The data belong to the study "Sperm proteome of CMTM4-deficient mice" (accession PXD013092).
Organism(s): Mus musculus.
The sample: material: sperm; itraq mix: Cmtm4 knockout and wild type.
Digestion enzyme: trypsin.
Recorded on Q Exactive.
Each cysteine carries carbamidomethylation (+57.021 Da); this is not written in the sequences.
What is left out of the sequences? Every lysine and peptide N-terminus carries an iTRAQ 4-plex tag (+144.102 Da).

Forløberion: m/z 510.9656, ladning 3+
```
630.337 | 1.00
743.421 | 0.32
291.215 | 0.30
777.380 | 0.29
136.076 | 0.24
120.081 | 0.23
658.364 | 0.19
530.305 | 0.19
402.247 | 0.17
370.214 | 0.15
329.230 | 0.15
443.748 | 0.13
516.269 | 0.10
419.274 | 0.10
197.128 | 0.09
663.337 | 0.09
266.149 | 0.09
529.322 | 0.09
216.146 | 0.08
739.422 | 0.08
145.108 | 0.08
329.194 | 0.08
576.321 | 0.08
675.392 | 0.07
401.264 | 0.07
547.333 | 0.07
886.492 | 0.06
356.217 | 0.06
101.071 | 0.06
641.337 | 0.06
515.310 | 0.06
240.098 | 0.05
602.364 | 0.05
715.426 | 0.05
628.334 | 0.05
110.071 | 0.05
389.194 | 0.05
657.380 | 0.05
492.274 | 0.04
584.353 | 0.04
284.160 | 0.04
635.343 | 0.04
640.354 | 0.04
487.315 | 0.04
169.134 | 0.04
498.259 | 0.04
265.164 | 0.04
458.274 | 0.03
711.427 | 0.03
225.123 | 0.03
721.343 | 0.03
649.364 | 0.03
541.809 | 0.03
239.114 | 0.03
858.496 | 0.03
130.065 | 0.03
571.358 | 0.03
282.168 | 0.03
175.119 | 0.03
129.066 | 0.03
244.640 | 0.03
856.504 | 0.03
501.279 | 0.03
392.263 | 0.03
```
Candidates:
1. AIWDLLQQQK - very high
Modified residues: only the fixed ones; Elemental formula: C65[13C]6H115N17[15N]2O18; Monoisotopic mass: 1529.8809 Da; Precursor mass error: -3.9 ppm; Matched intensity: 52%; Cleavages seen: 9 of 9; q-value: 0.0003; Residues the ladder does not order: none
Marked peaks: 291.215 is y1, 419.274 is y2, 547.333 is y3, 675.392 is y4, 216.146 is b1, 329.230 is b2, 515.310 is b3, 630.337 is b4, 743.421 is b5, 856.504 is b6, 401.264 is y2-H2O, 402.247 is y2-NH3, 529.322 is y3-H2O, 530.305 is y3-NH3, 657.380 is y4-H2O, 658.364 is y4-NH3, 487.315 is a3, 715.426 is a5, 101.071 is Q immonium, 145.108 is whole tag